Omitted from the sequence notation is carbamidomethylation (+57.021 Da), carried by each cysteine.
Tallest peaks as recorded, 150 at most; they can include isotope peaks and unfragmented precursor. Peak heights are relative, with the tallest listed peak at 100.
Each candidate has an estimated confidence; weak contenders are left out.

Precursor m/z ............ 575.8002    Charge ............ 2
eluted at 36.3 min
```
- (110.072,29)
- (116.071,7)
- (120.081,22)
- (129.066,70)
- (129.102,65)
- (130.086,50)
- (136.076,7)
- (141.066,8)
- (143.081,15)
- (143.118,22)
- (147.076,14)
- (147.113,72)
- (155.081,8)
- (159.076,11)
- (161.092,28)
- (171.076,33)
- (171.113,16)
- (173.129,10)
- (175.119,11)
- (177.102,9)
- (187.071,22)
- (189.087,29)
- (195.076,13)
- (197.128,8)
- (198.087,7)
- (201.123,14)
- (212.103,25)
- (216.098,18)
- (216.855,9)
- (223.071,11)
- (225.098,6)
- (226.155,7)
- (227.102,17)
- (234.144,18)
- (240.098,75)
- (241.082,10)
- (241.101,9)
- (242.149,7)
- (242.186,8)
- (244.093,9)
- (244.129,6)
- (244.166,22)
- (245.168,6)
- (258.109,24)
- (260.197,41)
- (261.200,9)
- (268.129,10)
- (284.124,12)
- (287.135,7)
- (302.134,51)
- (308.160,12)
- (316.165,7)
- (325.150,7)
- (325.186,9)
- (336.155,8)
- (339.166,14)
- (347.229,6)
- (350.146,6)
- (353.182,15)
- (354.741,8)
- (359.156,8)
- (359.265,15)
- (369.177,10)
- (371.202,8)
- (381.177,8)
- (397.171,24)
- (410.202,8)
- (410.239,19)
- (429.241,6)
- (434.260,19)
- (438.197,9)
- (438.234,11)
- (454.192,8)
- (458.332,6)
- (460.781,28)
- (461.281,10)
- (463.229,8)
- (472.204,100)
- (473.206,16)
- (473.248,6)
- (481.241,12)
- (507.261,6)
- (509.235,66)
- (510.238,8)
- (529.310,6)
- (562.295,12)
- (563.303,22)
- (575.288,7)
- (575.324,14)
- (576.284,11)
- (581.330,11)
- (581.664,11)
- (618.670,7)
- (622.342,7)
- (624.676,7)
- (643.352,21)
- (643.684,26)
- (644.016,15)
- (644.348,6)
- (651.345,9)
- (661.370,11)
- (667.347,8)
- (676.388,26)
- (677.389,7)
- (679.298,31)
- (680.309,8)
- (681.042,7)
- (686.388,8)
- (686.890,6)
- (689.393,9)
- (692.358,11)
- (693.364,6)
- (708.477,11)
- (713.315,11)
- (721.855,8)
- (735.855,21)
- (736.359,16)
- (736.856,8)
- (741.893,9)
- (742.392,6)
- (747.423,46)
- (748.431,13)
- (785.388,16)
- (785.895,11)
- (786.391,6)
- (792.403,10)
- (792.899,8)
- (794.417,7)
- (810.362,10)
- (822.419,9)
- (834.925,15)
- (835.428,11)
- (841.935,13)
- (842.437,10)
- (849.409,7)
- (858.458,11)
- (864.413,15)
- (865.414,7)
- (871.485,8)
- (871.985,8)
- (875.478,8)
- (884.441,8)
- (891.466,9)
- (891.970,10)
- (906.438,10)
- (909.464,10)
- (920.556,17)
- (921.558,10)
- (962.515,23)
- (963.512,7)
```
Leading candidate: TSSQALESLSK
Conf.: high
Modified residues: none
Calculated mass: 1149.5877 Da
Error: -1.6 ppm
Explained intensity: 23%
Bonds covered: 9 of 10
Source protein: Uncharacterized protein (A0A0F7SSI9)
Residues: 643-653
Organism: Phaffia rhodozyma
Residues whose order the peaks leave open: T1-S2
Fragment annotation: y1 = 147.113, y2 = 234.144, y3 = 347.229, y4 = 434.260, y5 = 563.303, y6 = 676.388, y7 = 747.423, y8 = 875.478, y9 = 962.515, b2 = 189.087, y1-H2O = 129.102, y1-NH3 = 130.086, y8-NH3 = 858.458, y8-H2O 2+ = 429.241, y9-NH3 2+ = 473.248, b2-H2O = 171.076, b3-H2O = 258.109, a2 = 161.092, int(SQA) = 287.135, y6 isotope = 677.389, y7 isotope = 748.431, y9 isotope = 963.512

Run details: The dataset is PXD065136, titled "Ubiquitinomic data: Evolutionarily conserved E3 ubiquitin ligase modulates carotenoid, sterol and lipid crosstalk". Species of origin: Phaffia rhodozyma. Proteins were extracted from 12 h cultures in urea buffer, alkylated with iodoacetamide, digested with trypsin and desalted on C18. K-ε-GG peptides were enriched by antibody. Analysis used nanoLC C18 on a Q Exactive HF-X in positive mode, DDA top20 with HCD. Conditions of this sample: strain: CBS 6938; material: cells; time: 12 h culture; extract: K-ε-GG ubiquitin remnant peptide enrichment. The peptides come from proteins digested with trypsin. Precursors were fragmented using HCD; instrument: Q Exactive HF-X.